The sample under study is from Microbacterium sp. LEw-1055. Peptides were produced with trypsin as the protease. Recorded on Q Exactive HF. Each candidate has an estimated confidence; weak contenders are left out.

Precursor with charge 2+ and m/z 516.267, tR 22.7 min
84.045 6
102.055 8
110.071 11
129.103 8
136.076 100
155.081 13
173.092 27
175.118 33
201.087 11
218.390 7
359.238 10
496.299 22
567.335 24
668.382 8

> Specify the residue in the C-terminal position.
R, arginine.

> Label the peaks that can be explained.
imm Y = 136.076, y1 = 175.118, a2 = 173.092, y5 = 567.335, y4 = 496.299, b2 = 201.087, imm H = 110.071, y3 = 359.238, a1 = 102.055, y6 = 668.382, imm E-H2O = 84.045

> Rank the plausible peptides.
- EAYTAHIAR (0.99)

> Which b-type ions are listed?
b2.

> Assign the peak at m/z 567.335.
The peak at m/z 567.335 belongs to y5, i.e. the last 5 residues (AHIAR), charge 1+.

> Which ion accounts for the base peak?
The peak at m/z 136.076 is the ion imm Y, which here means the immonium ion of tyrosine.

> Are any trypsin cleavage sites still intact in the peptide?
Zero.